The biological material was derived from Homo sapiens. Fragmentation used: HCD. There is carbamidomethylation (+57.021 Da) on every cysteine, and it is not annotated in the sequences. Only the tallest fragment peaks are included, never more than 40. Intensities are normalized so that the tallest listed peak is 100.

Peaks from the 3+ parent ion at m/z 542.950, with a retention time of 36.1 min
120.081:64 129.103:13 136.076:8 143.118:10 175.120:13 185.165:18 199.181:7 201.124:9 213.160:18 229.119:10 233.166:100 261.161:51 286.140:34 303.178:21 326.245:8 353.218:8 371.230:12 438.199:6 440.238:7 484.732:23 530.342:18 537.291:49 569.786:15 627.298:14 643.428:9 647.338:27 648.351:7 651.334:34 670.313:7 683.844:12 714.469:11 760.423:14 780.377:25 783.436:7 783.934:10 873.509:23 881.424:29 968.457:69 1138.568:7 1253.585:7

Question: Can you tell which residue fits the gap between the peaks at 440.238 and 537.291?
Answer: Between the peaks lies a gap of 97.053, matching proline (P), for which the residue mass is 97.053.

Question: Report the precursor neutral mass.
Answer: Computed: 1625.828 Da. Method: (m/z − 1.00728) × 3.

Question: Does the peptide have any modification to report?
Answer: No.

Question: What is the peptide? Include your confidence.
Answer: LFLDGLSTENPHGAR
Posterior probability: 90%

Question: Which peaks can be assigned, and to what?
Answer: a2 = 233.166, y9 = 968.457, immonium F = 120.081, b2 = 261.161, y5 = 537.291, y6 = 651.334, int(LDG) = 286.140, y8 = 881.424, y7 = 780.377, y9(2+) = 484.732, y3 = 303.178, y11(2+) = 569.786, y12(2+) = 627.298, y1 = 175.120, y13(2+) = 683.844, int(LD) = 229.119, int(LS) = 201.124, y4 = 440.238, y11 = 1138.568, y12 = 1253.585

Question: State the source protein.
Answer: Tetratricopeptide repeat protein 4 (TTC4, O95801), residues 251 to 265.

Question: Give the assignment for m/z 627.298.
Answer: The identity of the m/z 627.298 peak is y12(2+): the last 12 residues (DGLSTENPHGAR), charge 2+.

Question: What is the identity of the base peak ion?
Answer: The annotation at m/z 233.166 is a2, which stands for the first 2 residues (LF), charge 1+, minus CO.